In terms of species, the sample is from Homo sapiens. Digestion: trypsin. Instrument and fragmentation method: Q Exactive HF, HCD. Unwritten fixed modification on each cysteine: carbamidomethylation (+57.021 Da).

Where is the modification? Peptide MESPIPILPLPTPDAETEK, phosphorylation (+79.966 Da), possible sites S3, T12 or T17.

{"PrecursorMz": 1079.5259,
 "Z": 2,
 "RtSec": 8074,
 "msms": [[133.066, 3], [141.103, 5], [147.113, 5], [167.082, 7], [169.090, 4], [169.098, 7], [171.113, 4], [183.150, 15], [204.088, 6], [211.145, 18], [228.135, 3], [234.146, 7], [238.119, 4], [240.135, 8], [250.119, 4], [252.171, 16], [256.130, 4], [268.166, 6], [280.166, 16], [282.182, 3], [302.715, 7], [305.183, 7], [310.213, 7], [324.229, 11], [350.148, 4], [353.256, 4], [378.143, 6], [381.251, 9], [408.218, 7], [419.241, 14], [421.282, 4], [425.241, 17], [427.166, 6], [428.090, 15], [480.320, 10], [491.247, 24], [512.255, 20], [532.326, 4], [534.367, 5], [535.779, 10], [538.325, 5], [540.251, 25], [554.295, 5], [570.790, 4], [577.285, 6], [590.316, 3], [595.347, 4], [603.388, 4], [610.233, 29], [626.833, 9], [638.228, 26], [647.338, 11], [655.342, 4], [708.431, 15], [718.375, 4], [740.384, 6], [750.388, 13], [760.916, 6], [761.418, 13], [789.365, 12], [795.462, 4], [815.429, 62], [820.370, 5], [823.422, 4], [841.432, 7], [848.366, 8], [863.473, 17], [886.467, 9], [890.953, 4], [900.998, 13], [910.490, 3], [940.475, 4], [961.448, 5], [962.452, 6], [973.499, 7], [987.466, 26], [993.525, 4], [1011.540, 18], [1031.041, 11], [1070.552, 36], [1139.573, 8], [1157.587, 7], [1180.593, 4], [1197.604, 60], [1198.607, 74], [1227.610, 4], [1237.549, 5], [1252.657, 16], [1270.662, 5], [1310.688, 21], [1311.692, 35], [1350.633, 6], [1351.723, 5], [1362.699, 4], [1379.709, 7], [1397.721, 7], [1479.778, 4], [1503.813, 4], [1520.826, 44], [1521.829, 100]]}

A modification at S3 accounts for b5 at 638.228, y11 at 1197.604 and y14 at 1520.826, whereas one at T12 does not. The evidence from b5 at 638.228, y11 at 1197.604 and y14 at 1520.826 fits S3 and not T17. The modified residue is S3: MES[Phospho]PIPILPLPTPDAETEK.

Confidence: very high
What each peak is: {"y1": 147.113, "y5": 577.285, "y7": 789.365, "y9": 987.466, "y11": 1197.604, "y12": 1310.688, "y14": 1520.826, "y14++": 760.916, "b3": 428.090, "b5": 638.228, "b7": 848.366, "b8": 961.448, "y12-NH3++": 647.338, "y17-H2O++": 940.475, "b4-H3PO4": 427.166, "b5-H3PO4": 540.251, "b7-H3PO4": 750.388, "b8-H3PO4": 863.473, "a5": 610.233, "a7": 820.370, "internal-IPI": 324.229, "internal-S[Phospho]PI": 378.143, "internal-PIPI": 421.282, "internal-PIPIL": 534.367, "b8 iso1": 962.452, "y11 iso1": 1198.607}